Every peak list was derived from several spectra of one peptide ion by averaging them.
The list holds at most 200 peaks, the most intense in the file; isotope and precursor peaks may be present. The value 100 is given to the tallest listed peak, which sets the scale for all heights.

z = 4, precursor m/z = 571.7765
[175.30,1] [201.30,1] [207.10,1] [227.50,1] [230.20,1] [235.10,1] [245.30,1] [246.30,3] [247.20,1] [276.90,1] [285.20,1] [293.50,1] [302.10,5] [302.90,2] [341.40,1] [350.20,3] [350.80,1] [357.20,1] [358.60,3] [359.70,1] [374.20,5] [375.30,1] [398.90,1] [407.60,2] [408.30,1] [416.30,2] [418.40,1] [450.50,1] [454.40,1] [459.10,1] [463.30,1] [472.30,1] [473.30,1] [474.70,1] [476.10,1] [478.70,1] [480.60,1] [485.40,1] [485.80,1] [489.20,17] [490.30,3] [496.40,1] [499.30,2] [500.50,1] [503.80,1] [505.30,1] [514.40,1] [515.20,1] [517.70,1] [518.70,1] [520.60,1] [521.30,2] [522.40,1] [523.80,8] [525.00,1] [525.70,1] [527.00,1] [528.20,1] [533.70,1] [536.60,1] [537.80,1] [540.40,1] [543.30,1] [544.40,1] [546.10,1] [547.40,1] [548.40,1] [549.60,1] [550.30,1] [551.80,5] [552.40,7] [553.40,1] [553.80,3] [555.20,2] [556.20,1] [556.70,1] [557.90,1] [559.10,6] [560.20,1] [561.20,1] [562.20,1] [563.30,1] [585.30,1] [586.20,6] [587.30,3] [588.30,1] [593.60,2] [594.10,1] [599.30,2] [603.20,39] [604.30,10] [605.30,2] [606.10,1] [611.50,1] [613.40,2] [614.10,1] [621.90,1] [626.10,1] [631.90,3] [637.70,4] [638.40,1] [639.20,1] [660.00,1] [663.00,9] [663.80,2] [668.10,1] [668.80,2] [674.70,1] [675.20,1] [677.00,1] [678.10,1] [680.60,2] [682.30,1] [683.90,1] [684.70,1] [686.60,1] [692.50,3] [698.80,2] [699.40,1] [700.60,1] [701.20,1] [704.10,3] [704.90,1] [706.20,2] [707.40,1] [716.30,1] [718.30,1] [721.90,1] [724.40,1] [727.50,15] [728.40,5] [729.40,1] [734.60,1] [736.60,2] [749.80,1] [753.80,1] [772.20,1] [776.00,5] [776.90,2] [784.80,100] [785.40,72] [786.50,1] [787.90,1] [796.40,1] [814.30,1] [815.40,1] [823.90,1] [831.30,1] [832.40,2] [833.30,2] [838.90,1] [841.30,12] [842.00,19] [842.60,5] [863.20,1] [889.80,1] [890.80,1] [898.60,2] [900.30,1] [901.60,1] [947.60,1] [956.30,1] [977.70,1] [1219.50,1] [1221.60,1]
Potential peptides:
1. SFLDKDGHPIDVEDINDQAR (confidence 99%)
Molecular formula: C97H150N28O36; Calculated monoisotopic mass: 2283.0768 Da; Intensity explained: 47%; Protein match: Uncharacterized protein YbjD (ybjD, P75828); Position in protein: 129-148; Order not shown by the fragments: S1-V12, A19-R20
Marked peaks: {"246.30": "y(2)", "302.10": "y(5)^2+", "358.60": "y(6)^2+", "374.20": "y(3)", "375.30": "y(3) iso1", "489.20": "y(4)", "490.30": "y(4) iso1", "586.20": "y(5)-17", "587.30": "y(5)-17 iso1", "603.20": "y(5)", "604.30": "y(5) iso1", "663.00": "b(12)^2+", "727.50": "b(13)^2+", "776.00": "b(14)-18^2+", "784.80": "b(14)^2+", "841.30": "b(15)^2+"}

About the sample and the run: Taxon: Escherichia coli. Peptides were fragmented with CID. Expect fragment mass errors of up to 0.5 m/z.